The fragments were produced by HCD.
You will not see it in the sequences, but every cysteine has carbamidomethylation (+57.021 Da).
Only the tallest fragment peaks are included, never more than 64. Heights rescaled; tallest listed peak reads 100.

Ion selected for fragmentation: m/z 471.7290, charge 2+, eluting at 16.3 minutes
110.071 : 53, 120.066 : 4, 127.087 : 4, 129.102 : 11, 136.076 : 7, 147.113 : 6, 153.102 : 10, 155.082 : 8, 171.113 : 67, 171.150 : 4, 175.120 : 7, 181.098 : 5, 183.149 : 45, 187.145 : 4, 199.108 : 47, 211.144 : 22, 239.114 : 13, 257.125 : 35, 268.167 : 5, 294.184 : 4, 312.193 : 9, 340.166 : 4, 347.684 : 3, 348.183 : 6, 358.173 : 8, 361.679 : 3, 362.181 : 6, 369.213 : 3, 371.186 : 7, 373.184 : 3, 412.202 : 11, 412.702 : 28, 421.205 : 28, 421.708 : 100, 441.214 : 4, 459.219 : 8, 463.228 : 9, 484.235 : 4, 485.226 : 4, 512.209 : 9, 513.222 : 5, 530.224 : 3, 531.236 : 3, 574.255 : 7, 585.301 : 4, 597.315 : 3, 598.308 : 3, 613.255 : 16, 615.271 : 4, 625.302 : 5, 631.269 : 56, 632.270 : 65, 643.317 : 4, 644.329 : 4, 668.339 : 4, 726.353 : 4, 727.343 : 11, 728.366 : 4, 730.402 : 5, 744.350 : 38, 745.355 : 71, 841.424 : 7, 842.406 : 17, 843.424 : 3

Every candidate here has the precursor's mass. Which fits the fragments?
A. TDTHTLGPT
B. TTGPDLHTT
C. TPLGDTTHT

(C)

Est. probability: 0.99
Explained peaks: 120.066 y1+, 257.125 y2+, 358.173 y3+, 459.219 y4+, 574.255 y5+, 631.269 y6+, 744.350 y7+, 421.205 y8++, 199.108 b2+, 312.193 b3+, 369.213 b4+, 484.235 b5+, 412.202 b8++, 239.114 y2-H2O+, 340.166 y3-H2O+, 441.214 y4-H2O+, 613.255 y6-H2O+, 726.353 y7-H2O+, 181.098 b2-H2O+, 294.184 b3-H2O+, 171.113 a2+, 183.149 int. PL-CO, 211.144 int. PL, 268.167 int. PLG, 110.071 immonium H